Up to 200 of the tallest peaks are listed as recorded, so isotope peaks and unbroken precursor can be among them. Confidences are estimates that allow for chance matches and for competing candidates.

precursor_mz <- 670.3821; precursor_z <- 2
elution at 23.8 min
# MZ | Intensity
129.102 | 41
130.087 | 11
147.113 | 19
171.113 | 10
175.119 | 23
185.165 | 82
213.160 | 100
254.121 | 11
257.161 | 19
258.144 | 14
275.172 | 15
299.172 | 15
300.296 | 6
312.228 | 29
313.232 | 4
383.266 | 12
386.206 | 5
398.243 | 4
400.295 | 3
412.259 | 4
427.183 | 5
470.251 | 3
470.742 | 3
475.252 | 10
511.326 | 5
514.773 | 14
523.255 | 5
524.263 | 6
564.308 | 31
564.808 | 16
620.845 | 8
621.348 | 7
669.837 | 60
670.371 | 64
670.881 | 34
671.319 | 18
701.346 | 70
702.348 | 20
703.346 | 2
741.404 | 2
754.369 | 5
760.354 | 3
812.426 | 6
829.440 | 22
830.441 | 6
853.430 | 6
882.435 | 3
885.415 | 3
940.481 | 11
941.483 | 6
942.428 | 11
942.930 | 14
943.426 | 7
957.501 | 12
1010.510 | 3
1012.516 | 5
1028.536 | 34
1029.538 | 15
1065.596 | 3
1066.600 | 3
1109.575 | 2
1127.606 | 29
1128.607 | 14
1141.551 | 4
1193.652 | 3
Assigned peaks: 147.11: y1+ +K | 275.17: y2+ +Q | 475.25: y4+ +AE | 701.35: y6+ +PE | 829.44: y7+ +K | 957.50: y8+ +Q | 1028.54: y9+ +A | 514.77: y9++ | 1127.61: y10+ +V | 564.31: y10++ | 620.85: y11++ +I | 213.16: b2+ +VI | 312.23: b3+ +V | 383.27: b4+ +A | 511.33: b5+ +Q | 1065.60: b10+ | 1193.65: b11+ +Q | 129.10: y1-H2O+ | 130.09: y1-NH3+ | 257.16: y2-H2O+ | 258.14: y2-NH3+ | 386.21: y3-H2O+ | 940.48: y8-NH3+ | 470.25: y8-H2O++ | 470.74: y8-NH3++ | 185.17: a2+ | 171.11: VA internal | 299.17: VAQ internal | 412.26: IVAQ internal | 427.18: PEAE internal | 313.23: b3+ isotope | 564.81: y10++ isotope | 621.35: y11++ isotope | 702.35: y6+ isotope | 703.35: y6+ 2nd isotope | 830.44: y7+ isotope | 941.48: y8-NH3+ isotope | 1029.54: y9+ isotope | 1066.60: b10+ isotope | 1128.61: y10+ isotope
Candidate: VIVAQKPEAEQK - 99%
Modified residues: none
Calculated monoisotopic mass: 1338.7507 Da
Precursor error: -0.8 ppm
Share of listed intensity explained: 70%
Backbone bonds with an ion: 9 of 11

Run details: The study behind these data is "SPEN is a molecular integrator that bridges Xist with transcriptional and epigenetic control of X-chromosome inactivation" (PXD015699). The sample derives from Mus musculus. Experimental condition: material: nuclear extract; extract: GFP-trap immunoprecipitate. Protease used: trypsin. Measured on Q Exactive HF-X (HCD).